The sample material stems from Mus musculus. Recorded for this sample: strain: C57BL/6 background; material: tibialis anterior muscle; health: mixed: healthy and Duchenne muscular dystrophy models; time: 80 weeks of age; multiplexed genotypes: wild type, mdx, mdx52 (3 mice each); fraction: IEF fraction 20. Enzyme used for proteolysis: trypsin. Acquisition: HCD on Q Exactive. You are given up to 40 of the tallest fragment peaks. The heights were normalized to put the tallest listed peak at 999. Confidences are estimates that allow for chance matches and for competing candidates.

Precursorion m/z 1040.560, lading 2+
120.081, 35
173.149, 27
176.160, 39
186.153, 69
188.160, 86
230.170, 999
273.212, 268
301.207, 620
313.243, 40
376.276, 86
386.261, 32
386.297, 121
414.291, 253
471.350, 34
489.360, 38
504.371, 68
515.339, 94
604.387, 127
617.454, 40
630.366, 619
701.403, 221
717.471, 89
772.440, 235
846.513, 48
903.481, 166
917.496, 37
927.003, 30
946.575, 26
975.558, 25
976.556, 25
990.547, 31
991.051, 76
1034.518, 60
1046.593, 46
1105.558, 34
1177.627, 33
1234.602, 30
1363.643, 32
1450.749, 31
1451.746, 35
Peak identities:
y1 +K[TMT6plex]	376.28
y2 +K[Succinyl]	604.39
y3 +L	717.47
y4 +E	846.51
y5 +E	975.56
y6 +A	1046.59
y7 +M	1177.63
y10 +AAM	1450.75
b1 +[TMT6plex]-A	301.21
b2 +I	414.29
b3 +T	515.34
b4 +D	630.37
b5 +A	701.40
b6 +A	772.44
b7 +M	903.48
b8 +M	1034.52
b9 +A	1105.56
b10 +E	1234.60
b11 +E	1363.64
a1	273.21
a2	386.30
whole tag	230.17
y5 isotope	976.56
y10 isotope	1451.75
Ranked matches: {"[TMT6plex]-AITDAAMMAEELK[Succinyl]K[TMT6plex]": "very likely"}
Modified residues: a TMT 6/10/11-plex tag on the N-terminus, succinylation on K13 and a TMT 6/10/11-plex tag on K14
Formula: C84[13C]8H156N18[15N]2O29S2
Theoretical neutral mass: 2079.0998 Da
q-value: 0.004
Measured neutral mass: 2079.105 Da
Order taken from the database: none